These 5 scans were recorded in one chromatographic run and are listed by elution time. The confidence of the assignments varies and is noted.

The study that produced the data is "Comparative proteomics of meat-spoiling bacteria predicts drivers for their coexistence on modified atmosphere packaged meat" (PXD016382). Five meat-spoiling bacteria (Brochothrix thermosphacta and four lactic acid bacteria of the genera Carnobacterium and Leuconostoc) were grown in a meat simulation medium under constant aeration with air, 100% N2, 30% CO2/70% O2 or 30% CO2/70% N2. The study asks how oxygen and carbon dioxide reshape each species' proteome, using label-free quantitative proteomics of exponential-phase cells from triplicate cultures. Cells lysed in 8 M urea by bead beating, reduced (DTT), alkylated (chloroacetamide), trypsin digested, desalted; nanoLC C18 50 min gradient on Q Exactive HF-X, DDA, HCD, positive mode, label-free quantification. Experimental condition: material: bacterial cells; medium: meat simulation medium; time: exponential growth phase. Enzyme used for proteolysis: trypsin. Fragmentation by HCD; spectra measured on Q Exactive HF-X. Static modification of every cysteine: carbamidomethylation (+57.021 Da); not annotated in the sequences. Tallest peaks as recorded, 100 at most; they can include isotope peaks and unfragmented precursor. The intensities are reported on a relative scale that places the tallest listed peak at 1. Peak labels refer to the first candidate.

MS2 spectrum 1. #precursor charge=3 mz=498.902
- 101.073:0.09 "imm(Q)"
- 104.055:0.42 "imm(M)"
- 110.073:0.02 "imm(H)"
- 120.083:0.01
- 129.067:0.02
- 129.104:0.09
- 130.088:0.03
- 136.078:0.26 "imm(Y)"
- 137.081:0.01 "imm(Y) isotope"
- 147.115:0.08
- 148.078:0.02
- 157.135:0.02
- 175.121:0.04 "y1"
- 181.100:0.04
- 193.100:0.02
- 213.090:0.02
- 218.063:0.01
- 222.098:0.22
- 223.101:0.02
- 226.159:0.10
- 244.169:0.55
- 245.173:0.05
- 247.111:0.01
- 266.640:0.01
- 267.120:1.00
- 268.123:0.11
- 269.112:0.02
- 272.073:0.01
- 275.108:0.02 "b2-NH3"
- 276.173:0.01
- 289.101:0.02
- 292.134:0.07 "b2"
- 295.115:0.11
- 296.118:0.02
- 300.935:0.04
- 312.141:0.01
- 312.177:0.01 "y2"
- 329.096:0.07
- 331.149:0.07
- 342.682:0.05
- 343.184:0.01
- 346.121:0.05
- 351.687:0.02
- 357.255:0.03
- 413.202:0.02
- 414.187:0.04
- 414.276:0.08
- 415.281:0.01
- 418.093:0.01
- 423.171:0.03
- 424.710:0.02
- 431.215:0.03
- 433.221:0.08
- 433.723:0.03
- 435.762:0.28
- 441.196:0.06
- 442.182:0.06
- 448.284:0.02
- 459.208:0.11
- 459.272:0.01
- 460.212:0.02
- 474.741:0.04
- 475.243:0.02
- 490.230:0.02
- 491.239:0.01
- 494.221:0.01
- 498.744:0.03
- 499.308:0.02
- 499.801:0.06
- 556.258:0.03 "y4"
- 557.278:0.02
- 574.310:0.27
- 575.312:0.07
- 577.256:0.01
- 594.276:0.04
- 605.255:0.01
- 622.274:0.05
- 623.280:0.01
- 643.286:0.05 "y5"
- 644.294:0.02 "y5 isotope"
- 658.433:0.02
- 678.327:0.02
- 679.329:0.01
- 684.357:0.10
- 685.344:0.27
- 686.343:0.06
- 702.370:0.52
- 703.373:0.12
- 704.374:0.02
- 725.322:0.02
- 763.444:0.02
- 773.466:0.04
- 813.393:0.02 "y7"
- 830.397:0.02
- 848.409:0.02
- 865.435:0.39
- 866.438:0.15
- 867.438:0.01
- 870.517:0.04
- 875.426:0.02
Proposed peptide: YQM[+15.9949]ELGLSDEHR isolated at M+1
How sure: 30%
Observed mass: 1493.684 Da (M+1 peak)

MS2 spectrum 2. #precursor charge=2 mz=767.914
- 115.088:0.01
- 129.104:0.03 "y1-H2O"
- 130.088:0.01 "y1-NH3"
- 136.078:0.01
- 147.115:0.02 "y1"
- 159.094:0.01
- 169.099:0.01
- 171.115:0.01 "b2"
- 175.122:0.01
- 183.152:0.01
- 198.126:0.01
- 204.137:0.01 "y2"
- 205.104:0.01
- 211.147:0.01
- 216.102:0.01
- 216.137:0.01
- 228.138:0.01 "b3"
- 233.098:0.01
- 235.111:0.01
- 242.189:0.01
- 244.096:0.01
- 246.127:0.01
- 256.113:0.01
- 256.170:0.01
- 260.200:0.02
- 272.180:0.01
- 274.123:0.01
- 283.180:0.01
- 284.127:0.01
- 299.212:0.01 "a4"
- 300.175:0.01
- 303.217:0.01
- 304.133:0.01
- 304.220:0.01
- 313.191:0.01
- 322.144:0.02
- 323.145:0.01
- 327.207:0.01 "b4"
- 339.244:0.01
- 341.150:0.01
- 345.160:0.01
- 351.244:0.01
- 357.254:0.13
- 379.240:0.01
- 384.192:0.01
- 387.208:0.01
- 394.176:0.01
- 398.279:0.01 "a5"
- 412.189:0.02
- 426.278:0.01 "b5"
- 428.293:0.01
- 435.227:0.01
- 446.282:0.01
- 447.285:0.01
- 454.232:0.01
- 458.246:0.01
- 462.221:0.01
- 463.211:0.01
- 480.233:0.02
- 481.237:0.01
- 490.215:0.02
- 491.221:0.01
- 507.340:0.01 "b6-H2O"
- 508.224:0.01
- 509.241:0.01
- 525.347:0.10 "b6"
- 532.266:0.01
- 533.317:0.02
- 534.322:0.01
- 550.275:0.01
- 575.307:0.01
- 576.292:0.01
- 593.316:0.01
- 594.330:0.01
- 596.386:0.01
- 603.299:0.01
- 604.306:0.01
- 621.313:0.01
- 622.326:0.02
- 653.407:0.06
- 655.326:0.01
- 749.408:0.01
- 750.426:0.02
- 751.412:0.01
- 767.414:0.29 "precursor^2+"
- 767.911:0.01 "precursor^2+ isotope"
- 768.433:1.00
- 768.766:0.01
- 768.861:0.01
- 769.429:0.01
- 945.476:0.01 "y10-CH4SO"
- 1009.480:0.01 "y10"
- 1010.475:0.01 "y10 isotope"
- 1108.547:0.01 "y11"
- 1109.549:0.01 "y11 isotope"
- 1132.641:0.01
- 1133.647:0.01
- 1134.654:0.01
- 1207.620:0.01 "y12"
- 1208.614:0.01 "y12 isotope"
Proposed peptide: GIGVVVGTGM[+15.9949]NTEVGK isolated at M+1
How sure: 60%
Observed mass: 1533.813 Da (M+1 peak)

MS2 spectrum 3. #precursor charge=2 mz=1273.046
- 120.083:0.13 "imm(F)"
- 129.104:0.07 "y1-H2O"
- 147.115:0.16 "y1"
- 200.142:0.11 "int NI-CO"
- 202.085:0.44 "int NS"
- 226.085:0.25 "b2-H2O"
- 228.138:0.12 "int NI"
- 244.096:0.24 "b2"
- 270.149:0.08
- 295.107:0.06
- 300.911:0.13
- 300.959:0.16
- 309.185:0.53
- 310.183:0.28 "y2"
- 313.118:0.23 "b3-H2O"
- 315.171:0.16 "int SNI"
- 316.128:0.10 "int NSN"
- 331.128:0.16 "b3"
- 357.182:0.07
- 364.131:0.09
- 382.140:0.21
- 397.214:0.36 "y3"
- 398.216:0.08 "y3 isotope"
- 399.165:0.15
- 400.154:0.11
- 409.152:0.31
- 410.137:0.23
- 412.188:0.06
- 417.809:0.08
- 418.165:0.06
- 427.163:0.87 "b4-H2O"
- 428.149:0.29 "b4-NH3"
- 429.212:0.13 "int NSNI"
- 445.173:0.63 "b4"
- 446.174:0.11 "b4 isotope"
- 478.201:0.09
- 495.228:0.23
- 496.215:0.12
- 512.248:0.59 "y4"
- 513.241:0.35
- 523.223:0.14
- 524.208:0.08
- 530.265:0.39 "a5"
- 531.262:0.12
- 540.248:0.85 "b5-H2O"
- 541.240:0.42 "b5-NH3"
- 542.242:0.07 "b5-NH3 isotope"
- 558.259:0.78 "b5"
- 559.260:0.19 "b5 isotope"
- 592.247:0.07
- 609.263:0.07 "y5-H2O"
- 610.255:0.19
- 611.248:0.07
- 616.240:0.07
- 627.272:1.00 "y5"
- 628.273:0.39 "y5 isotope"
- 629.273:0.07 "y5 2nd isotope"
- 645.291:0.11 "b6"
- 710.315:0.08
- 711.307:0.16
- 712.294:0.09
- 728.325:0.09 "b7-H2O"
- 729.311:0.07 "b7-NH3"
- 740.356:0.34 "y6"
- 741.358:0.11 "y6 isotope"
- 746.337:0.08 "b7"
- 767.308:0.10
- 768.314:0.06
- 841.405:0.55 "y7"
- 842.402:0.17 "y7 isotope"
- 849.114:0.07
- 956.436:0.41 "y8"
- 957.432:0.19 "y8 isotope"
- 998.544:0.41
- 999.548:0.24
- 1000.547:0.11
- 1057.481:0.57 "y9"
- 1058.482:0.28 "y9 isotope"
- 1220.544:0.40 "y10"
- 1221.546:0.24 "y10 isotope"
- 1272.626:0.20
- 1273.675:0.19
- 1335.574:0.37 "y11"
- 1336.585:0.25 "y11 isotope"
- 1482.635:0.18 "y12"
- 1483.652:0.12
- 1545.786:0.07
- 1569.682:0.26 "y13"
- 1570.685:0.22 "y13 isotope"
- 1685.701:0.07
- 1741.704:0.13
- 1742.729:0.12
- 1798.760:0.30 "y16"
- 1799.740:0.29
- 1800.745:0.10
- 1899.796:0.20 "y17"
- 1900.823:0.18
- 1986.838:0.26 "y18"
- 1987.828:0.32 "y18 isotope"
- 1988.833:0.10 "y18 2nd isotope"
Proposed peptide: ENSNISTGGDSFDYTDTIDDSYK isolated at M+1
How sure: 99%
Elemental formula: C106H154N26O47
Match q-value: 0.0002
Protein match: Glutathione biosynthesis bifunctional protein GshAB (gshAB, A0AAW9KDN7)
Organism: Carnobacterium maltaromaticum
Observed mass: 2544.077 Da (M+1 peak)

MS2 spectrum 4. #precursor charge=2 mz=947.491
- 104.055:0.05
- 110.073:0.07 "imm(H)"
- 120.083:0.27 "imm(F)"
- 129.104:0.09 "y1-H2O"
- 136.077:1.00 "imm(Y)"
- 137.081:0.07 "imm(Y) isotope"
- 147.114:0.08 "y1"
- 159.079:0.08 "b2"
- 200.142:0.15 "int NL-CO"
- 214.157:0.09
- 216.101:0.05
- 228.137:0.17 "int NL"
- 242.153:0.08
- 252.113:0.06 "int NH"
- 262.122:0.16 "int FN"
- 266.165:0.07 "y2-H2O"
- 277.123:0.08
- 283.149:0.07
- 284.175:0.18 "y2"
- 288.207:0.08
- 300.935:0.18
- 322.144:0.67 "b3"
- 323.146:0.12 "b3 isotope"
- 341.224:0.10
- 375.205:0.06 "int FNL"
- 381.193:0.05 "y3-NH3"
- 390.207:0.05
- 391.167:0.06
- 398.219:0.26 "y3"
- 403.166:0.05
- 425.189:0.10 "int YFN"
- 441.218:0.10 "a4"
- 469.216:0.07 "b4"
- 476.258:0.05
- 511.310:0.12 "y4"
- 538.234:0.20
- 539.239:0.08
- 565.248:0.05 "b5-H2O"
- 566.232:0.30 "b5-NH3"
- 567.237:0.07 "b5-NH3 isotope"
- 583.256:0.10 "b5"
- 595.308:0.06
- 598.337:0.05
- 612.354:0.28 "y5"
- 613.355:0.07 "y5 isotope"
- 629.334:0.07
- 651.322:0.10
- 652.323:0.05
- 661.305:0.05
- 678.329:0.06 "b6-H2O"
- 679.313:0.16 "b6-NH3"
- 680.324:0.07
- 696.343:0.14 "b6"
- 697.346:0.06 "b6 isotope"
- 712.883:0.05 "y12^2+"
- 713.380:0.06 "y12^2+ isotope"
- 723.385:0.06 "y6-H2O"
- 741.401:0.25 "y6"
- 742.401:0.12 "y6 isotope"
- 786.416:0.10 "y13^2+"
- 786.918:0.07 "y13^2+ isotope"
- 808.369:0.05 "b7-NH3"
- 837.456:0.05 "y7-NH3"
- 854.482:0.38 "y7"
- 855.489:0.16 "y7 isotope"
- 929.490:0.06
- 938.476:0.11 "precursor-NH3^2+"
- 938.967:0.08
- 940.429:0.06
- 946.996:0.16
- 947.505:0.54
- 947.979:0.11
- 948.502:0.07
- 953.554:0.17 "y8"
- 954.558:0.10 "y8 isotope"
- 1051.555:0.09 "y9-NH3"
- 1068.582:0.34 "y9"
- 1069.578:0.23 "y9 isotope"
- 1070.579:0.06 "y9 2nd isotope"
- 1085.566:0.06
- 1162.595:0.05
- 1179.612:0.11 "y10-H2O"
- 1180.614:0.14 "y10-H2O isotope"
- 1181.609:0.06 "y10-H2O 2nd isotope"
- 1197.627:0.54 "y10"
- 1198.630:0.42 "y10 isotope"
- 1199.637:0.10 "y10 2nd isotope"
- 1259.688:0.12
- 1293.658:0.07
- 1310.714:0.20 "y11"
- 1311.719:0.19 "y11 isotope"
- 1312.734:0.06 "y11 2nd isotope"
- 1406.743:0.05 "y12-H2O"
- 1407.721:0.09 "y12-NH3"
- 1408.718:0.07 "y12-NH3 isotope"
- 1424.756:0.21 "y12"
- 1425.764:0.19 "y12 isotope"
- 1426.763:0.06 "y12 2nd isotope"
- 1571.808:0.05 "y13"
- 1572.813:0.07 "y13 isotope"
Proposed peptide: TGYFNLEDVLETLNHK isolated at M+1
How sure: 99%
Elemental formula: C85H129N21O28
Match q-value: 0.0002
Protein match: MazG nucleotide pyrophosphohydrolase domain-containing protein (RAK27_04195, A0AAW9JN55)
Organism: Carnobacterium maltaromaticum
Observed mass: 1892.967 Da (M+1 peak)

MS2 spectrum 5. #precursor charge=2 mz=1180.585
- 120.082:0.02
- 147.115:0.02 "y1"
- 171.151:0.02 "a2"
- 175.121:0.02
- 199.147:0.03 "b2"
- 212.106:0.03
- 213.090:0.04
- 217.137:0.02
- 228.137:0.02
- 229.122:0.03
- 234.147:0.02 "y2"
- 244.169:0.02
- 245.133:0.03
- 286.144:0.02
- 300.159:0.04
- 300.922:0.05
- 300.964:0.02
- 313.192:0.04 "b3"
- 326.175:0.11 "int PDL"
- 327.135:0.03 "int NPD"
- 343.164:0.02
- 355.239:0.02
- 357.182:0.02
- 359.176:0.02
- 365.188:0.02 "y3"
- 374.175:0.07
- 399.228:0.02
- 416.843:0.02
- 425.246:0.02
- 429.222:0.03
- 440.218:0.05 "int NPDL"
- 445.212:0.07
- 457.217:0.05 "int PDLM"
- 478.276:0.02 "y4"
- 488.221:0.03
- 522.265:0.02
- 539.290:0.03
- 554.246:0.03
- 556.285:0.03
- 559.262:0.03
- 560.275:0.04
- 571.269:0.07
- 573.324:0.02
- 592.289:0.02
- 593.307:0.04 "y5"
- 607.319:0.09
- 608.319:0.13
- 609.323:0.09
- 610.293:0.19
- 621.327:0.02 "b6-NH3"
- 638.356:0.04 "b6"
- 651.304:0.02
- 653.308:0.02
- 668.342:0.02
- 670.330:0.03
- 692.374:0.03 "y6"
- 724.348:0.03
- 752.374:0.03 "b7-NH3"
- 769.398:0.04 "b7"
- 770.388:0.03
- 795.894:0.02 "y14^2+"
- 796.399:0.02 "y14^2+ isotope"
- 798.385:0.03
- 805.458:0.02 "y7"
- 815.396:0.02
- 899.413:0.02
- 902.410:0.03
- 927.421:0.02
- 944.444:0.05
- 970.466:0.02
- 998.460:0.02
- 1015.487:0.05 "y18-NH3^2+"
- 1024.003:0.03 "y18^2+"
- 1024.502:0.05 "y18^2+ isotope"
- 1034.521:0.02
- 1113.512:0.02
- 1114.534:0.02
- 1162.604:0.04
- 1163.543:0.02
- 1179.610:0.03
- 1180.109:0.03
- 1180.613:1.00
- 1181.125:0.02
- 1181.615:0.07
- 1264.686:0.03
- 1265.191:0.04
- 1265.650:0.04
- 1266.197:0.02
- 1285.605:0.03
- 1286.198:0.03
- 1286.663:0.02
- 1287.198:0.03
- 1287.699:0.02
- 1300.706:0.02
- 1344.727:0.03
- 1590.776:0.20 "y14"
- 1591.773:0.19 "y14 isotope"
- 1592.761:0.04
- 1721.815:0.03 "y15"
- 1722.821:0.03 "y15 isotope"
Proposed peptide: VVNPDLMPDLSDEELVDLMSK isolated at M+1
How sure: 98%
Elemental formula: C101H167N23O37S2
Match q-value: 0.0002
Protein match: Pyruvate dehydrogenase E1 component subunit alpha (pdhA, A0AAW9K911)
Organism: Carnobacterium maltaromaticum
Observed mass: 2359.155 Da (M+1 peak)